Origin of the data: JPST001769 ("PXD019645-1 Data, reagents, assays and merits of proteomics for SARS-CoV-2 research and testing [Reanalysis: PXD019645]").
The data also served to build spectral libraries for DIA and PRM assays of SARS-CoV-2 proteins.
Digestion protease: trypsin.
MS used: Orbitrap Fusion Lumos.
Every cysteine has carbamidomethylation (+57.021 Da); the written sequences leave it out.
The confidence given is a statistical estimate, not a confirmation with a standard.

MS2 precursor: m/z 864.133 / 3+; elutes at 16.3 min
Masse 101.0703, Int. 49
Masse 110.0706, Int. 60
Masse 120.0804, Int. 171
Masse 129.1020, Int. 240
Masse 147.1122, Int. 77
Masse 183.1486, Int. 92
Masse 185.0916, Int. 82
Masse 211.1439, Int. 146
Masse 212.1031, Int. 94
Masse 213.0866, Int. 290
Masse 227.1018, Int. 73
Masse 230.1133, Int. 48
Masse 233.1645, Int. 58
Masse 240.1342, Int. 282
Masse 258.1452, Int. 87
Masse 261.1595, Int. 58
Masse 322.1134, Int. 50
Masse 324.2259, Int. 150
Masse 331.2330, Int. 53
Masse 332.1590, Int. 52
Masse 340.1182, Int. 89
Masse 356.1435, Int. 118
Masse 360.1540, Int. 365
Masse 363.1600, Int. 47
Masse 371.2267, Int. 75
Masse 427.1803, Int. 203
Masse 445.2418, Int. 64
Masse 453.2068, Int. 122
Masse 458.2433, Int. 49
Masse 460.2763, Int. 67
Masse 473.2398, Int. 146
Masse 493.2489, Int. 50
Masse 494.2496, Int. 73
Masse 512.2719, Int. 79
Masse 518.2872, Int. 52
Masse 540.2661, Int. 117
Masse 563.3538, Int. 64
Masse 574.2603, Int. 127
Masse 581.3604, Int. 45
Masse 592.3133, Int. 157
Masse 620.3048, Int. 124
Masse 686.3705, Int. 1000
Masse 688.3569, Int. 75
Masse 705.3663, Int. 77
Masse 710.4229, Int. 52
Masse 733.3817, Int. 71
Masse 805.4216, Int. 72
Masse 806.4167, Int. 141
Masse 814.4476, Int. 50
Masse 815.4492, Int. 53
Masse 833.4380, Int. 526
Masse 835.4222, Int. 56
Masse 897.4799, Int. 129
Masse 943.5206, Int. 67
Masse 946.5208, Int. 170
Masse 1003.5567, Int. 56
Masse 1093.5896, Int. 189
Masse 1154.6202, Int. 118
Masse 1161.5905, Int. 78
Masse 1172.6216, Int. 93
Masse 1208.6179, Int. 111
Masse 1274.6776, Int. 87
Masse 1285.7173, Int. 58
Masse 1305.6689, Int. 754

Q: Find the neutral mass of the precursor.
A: 2589.377 Da, obtained as 3 × (m/z − 1.00728).

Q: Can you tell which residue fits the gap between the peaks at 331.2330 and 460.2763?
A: A residue mass of 129.0426, that of glutamate (E), matches the observed gap of 129.0433.

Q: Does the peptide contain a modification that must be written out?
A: Negative.

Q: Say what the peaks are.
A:
- 101.0703: imm. Q
- 120.0804: imm. F
- 129.1020: y1-H2O
- 147.1122: y1
- 183.1486: int. PI-CO
- 185.0916: int. PD-CO
- 211.1439: int. PI
- 212.1031: int. QT-H2O
- 213.0866: int. PD
- 227.1018: int. PE
- 230.1133: int. QT
- 233.1645: int. IF-CO
- 240.1342: b2-H2O
- 258.1452: b2
- 261.1595: int. IF
- 324.2259: int. PII
- 331.2330: y3
- 356.1435: int. PEE
- 360.1540: int. PDF
- 427.1803: int. PEEA
- 460.2763: y4
- 473.2398: int. LPDF
- 540.2661: int. PEEAL
- 563.3538: b5-H2O
- 581.3604: b5
- 620.3048: int. PDFLF
- 686.3705: y6
- 710.4229: b6-H2O
- 833.4380: y7
- 943.5206: b8
- 946.5208: y8
- 1093.5896: y9
- 1154.6202: b10-H2O
- 1172.6216: b10
- 1208.6179: y10
- 1285.7173: b11
- 1305.6689: y11

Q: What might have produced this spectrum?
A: EKPIIFSQQTLPDFLFPEEALK
Confidence in the match: very high, 99%
Could also be: none found

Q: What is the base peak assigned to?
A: Ion: y6. m/z: 686.3705. Corresponds to the last 6 residues (PEEALK), charge 1+.

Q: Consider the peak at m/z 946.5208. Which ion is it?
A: m/z 946.5208 = y8; the last 8 residues (LFPEEALK), charge 1+.

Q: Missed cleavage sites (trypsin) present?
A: Missed sites: 0.